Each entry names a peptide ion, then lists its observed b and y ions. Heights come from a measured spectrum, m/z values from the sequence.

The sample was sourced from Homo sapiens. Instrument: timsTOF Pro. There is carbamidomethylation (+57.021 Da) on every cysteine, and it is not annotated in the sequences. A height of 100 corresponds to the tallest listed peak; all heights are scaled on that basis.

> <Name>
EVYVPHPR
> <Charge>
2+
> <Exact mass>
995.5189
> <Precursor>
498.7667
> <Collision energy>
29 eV
229.118 <27> b2, 272.172 <50> y2, 392.182 <85> b3, 409.231 <31> y3, 506.283 <100> y4, 605.352 <50> y5, 768.415 <59> y6
//

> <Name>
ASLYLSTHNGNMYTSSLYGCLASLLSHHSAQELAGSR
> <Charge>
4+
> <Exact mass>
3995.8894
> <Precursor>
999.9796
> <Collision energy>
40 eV
528.265 <43> y10(2+), 548.308 <57> b5, 696.853 <36> y13(2+), 796.911 <51> y15(2+), 831.432 <30> y8, 873.446 <36> b8, 918.464 <21> y9, 968.987 <31> y18(2+), 997.497 <40> y19(2+), 1055.523 <28> y10
1079.029 <100> y20(2+), 1135.571 <32> y21(2+), 1179.087 <51> y22(2+), 1273.127 <22> y24(2+), 1279.614 <13> y12, 1354.658 <39> y25(2+)
//

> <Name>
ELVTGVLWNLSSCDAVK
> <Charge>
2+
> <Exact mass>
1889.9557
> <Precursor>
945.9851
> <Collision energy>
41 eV
246.181 <100> y2, 443.250 <77> b4, 500.271 <79> b5, 599.340 <64> b6, 712.424 <48> b7, 766.340 <80> y7, 898.503 <67> b8, 993.467 <20> y9, 1179.546 <64> y10, 1292.630 <77> y11
1448.720 <50> y13, 1549.768 <66> y14
//

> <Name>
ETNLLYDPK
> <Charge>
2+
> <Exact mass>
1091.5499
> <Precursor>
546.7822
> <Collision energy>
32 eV
231.098 <17> b2, 244.166 <17> y2, 345.140 <27> b3, 359.193 <26> y3, 458.225 <19> b4, 522.256 <69> y4, 571.309 <15> b5, 635.340 <100> y5, 748.424 <45> y6, 862.467 <49> y7
946.452 <9> b8, 963.515 <5> y8
//